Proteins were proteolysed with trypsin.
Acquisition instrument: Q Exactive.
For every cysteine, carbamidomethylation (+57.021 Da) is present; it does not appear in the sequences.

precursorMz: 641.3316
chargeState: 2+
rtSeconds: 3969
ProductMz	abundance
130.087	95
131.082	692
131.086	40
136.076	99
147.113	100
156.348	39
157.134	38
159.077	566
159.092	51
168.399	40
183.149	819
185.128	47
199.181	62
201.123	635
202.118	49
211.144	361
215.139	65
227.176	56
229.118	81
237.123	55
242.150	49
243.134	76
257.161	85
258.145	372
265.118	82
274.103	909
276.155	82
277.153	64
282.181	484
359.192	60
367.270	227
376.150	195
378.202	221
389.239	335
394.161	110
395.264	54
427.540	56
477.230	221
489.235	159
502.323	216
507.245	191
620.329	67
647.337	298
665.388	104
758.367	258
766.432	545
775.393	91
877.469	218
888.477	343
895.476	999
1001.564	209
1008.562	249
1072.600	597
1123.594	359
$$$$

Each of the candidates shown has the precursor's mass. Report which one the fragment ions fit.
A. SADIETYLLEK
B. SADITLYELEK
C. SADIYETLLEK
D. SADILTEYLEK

Answer A: SADIETYLLEK. Tally of matched b and y ions: 11 for A, 8 for B, 9 for C and 8 for D.

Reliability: 99%
What each peak is: 895.476: y7 | 274.103: b3 | 131.082: a2 | 201.123: internal DI-CO | 159.077: b2 | 766.432: y6 | 258.145: y2-H2O | 1123.594: y9 | 389.239: y3 | 1008.562: y8 | 378.202: internal TYL | 877.469: y7-H2O | 502.323: y4 | 376.150: internal ETY-H2O | 507.245: internal IETY | 394.161: internal ETY | 665.388: y5 | 147.113: y1 | 136.076: imm Y | 130.087: y1-NH3 | 265.118: internal TY | 276.155: y2 | 229.118: internal DI | 243.134: internal IE | 215.139: internal IE-CO | 277.153: internal YL | 199.181: internal LL-CO | 227.176: internal LL | 237.123: internal TY-CO